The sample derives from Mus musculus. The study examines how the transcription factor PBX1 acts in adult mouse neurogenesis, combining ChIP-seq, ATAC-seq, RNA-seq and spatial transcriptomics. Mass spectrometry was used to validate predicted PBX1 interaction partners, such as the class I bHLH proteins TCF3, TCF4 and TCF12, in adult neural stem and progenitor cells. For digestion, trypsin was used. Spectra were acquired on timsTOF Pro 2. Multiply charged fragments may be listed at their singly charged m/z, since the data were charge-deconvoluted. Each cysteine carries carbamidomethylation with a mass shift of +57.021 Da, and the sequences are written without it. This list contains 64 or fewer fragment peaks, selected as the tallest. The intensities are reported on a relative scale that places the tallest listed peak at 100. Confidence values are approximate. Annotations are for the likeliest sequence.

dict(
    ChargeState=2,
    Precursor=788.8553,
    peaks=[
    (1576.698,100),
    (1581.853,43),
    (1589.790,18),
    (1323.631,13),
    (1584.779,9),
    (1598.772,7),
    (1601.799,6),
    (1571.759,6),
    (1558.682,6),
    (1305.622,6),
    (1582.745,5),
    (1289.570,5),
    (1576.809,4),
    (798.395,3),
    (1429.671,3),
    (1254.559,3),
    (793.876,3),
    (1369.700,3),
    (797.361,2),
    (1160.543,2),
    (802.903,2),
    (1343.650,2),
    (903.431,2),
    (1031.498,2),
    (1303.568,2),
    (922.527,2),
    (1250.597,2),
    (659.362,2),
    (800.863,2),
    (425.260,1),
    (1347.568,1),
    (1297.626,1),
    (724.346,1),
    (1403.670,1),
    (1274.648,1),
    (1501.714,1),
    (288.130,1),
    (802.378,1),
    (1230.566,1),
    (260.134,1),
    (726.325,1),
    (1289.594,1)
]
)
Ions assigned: 260.134 -> a2+, 288.130 -> b2+, 425.260 -> y3+, 659.362 -> y5+, 903.431 -> y7+, 1031.498 -> y8+, 1160.543 -> y9+, 1289.570 -> y10+, 1576.698 -> prec+
Suggested sequence: TWEEQEDSFHLR - 0.90
Modified residues: none | Calculated monoisotopic mass: 1575.6954 Da | Mass error: +0.4 ppm | Intensity explained: 42% | Protein: Splicing factor Cactin (Cactin, Q9CS00) | Taxon: Mus musculus | Precursor neutral mass: 1575.696 Da | Residues whose order the peaks leave open: T1-W2, E6-D7, S8-F9, H10-R12